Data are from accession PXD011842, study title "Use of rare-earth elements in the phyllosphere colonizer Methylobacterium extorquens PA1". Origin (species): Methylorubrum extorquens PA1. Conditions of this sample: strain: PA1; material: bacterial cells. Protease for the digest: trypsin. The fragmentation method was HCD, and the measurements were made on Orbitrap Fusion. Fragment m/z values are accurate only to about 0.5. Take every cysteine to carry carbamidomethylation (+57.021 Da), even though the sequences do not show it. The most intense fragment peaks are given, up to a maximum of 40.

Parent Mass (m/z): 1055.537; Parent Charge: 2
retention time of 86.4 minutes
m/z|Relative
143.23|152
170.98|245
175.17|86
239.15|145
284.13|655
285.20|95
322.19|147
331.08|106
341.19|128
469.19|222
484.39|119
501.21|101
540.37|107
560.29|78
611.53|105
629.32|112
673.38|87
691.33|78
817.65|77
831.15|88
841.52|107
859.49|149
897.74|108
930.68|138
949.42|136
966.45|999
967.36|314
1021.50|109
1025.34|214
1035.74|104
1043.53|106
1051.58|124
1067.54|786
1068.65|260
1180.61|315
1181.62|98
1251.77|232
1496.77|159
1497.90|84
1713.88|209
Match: AVILGCSGTALTPEEAAFFR
Confidence in the match: 0.99
PTMs: only the fixed ones; Formula: C94H148N24O29S; Explained intensity: 77%; Bonds covered: 13 of 19; Residues whose order the peaks leave open: A1-V2, G5-C6, S7-T9, P13-E15
Identified fragments: 966.45 = y8, 1067.54 = y9, 284.13 = b3, 1180.61 = y10, 967.36 = y8 isotope, 1068.65 = y9 isotope, 170.98 = b2, 1251.77 = y11, 469.19 = y3, 1713.88 = y16, 1496.77 = y14, 143.23 = a2, 859.49 = b9, 322.19 = y2, 930.68 = b10, 949.42 = y8-NH3, 540.37 = y4, 841.52 = b9-H2O, 1043.53 = b11, 611.53 = y5, 1181.62 = y10 isotope, 673.38 = a7, 175.17 = y1, 1497.90 = y14 isotope